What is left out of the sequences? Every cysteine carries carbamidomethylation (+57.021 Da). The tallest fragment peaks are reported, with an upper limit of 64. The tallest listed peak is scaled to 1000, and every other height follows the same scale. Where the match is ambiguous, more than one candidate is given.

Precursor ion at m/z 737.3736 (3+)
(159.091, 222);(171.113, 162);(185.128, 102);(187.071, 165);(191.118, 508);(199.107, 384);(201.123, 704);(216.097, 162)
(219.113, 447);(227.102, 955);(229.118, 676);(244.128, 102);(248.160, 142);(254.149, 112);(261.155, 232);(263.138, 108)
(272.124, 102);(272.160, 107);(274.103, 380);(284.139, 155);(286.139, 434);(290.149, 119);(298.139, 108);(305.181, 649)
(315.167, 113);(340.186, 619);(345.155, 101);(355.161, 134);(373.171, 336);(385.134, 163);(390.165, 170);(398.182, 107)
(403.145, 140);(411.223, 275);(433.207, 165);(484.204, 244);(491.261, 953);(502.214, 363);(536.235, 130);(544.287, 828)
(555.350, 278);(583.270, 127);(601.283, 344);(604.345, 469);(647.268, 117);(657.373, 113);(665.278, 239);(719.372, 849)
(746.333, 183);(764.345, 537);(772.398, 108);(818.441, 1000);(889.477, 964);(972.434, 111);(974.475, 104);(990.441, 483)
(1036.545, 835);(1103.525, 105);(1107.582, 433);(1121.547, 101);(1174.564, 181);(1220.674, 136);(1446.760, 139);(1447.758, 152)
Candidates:
  VESGEVYPELAFAVDIWGTK, probability 99%
Modifications: none; Elemental formula: C103H152N22O32; Calculated mass: 2209.0943 Da; Error: +2.1 ppm; Matched intensity: 83%; Backbone bonds with an ion: 15 of 19; Protein match: Copper amine oxidase-like domain-containing protein (Cthe_2383, A3DI06); Position in protein: 202-221; Organism: Acetivibrio thermocellus
Fragment matches: y2 (248.160), y3 (305.181), y4 (491.261), y5 (604.345), y6 (719.372), y7 (818.441), y8 (889.477), y9 (1036.545), y10 (1107.582), y11 (1220.674), y13 (1446.760), b2 (229.118), b4 (373.171), b5 (502.214), b6 (601.283), b7 (764.345), b9 (990.441), b10 (1103.525), b11 (1174.564), b3-H2O (298.139), b4-H2O (355.161), b5-H2O (484.204), b6-H2O (583.270), b7-H2O (746.333), b9-H2O (972.434), a2 (201.123), int(AV) (171.113), int(LA) (185.128), int(GE) (187.071), int(AF-CO) (191.118), int(PE-CO) (199.107), int(AF) (219.113), int(PE) (227.102), int(VY) (263.138), int(ESG) (274.103), int(GEV) (286.139), int(AFA) (290.149), int(PEL) (340.186), int(WGT) (345.155), int(YPE) (390.165), int(ESGE) (403.145), int(PELA) (411.223), int(FAVD) (433.207), imm W (159.091), y13 isotope (1447.758)

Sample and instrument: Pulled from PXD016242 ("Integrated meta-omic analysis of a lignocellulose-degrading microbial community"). The sample: organism: SEM1b microbial consortium (Ruminiclostridium thermocellum, Coprothermobacter proteolyticus, Methanothermobacter thermautotrophicus and others); material: cells from culture; medium: spruce cellulose medium; time: 13 h. The protein sample was treated with trypsin for digestion. The peptide ions were fragmented by HCD; the mass spectrometer was Q Exactive.